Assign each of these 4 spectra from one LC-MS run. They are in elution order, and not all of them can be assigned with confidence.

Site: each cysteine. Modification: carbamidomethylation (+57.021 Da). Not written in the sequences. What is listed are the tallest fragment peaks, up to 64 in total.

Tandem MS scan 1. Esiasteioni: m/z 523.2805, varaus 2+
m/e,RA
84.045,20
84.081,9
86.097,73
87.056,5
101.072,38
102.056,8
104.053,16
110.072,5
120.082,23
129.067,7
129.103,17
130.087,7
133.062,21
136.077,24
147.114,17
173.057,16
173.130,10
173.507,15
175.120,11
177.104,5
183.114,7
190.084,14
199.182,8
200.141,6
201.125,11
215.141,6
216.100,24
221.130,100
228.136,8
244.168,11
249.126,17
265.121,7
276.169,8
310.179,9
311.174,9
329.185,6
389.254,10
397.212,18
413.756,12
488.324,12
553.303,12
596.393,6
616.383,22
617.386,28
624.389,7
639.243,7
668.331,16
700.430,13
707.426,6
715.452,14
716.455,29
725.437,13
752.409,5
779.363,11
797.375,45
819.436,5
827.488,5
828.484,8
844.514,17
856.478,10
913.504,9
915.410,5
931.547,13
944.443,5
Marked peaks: y1 (133.062); y2 (190.084); b6 (624.389); b7 (725.437); b8 (856.478); b9 (913.504); y2-NH3 (173.057); b7-H2O (707.426); a6 (596.393); a8 (828.484); imm. L/I (86.097); imm. N (87.056); imm. M (104.053)
Best match: ARPLSVTMGN
Reliability: 0.70

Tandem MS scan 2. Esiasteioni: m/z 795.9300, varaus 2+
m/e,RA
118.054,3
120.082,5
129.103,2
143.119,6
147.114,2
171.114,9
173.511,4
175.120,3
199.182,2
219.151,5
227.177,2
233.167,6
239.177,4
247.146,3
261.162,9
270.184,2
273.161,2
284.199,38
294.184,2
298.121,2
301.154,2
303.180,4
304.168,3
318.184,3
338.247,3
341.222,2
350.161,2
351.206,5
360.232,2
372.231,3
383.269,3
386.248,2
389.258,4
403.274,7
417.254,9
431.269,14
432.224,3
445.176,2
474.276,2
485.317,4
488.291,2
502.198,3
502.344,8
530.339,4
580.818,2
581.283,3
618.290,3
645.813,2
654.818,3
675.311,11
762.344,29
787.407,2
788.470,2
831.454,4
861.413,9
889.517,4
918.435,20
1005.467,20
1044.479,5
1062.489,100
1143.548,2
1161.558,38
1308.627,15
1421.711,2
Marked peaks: none
Best match: no reliable match

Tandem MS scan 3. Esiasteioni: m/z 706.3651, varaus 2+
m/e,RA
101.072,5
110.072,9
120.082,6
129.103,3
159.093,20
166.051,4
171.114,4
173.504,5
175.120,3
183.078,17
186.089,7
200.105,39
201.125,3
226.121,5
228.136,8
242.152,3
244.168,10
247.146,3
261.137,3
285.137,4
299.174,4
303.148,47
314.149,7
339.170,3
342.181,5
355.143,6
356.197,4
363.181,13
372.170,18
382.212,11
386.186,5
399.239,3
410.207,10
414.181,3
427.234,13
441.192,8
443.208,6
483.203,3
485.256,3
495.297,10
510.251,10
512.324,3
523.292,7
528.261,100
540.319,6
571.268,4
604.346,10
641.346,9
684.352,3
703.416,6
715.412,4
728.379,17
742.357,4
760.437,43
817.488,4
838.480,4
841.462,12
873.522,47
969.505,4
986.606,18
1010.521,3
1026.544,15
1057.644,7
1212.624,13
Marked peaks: y2 (303.148); y4 (528.261); y5 (641.346); y6 (728.379); y7 (841.462); y9 (1026.544); y10 (1212.624); b2 (200.105); b3 (386.186); b4 (443.208); b5 (571.268); b6 (684.352); y2-H2O (285.137); y3-NH3 (414.181); y4-H2O (510.251); b2-NH3 (183.078); int GQ (186.089); int IS (201.125); int PQ (226.121); int QI (242.152); int GQI (299.174); int PQH (363.181); int QWG (372.170); int WGQI (485.256); imm. Q (101.072); imm. H (110.072); imm. F (120.082); imm. W (159.093)
Best match: AQWGQISIPQHF
Reliability: 0.99
Species: Saccharomyces cerevisiae | Order not shown by the fragments: A1-Q2, P9-Q10, H11-F12

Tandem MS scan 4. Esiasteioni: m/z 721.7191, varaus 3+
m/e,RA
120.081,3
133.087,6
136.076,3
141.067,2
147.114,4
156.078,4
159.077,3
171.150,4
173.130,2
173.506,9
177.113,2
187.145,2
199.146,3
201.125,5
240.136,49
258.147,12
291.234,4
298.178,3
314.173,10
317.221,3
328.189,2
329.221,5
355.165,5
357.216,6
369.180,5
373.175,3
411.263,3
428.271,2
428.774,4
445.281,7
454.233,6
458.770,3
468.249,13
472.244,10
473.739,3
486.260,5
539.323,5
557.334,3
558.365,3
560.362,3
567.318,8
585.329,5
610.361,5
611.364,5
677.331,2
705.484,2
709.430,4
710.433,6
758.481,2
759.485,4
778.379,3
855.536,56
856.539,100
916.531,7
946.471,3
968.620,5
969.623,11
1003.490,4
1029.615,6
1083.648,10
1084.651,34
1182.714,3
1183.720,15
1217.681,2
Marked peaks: y1 (156.078); y6 (677.331); y7 (778.379); y9 (946.471); y9²⁺ (473.739); y10 (1003.490); b5 (560.362); b8 (916.531); b8²⁺ (458.770); b9 (1029.615); b11 (1217.681); imm. Y (136.076)
Best match: VPIHIVQELMGPATSYASIH
Reliability: 0.90
Species: Saccharomyces cerevisiae | Order not shown by the fragments: V1-I5, V6-E8, P12-A13, S15-I19

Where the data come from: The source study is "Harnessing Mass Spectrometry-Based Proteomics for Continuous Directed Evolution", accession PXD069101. Species sampled: Saccharomyces cerevisiae. Conditions of this sample: method: nano C18 LC, Orbitrap Fusion DDA, label-free. The digest was prepared with trypsin. Ion dissociation was performed by HCD.